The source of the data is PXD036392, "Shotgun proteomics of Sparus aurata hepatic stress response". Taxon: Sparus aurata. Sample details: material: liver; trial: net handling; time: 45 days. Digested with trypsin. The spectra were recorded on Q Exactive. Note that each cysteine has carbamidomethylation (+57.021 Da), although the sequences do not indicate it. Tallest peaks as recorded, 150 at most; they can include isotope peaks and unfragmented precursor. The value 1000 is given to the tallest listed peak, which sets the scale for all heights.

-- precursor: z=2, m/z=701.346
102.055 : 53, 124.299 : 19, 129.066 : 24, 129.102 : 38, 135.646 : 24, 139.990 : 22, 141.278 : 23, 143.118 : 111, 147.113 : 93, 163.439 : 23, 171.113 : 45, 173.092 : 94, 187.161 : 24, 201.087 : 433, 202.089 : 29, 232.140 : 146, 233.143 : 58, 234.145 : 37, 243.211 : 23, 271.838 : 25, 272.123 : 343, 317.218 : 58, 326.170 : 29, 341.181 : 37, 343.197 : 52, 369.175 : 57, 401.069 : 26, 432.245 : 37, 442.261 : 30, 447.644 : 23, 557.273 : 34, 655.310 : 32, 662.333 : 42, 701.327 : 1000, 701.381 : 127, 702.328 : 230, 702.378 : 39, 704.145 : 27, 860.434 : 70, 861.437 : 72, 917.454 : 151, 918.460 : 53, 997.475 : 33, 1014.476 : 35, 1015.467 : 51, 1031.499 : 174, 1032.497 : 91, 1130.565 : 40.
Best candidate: AEAVNGPTTEDGLK
P(correct): 99%
Elemental formula: C58H96N16O24
Theoretical neutral mass: 1400.6783 Da
Cleavages seen: 9 of 13
Species: Sparus aurata
Stretches of unproven order: A1-E2, P7-T8, T9-E10, G12-L13
Fragment assignments:
102.055  imm E
129.102  y1-H2O
143.118  int AV-CO
147.113  y1
171.113  int AV
173.092  a2
201.087  b2
202.089  b2 isotope
272.123  b3
317.218  y3
432.245  y4
557.273  y11-NH3^2+
662.333  y6
860.434  y8
861.437  y8 isotope
917.454  y9
918.460  y9 isotope
1014.476  y10-NH3
1031.499  y10
1032.497  y10 isotope
1130.565  y11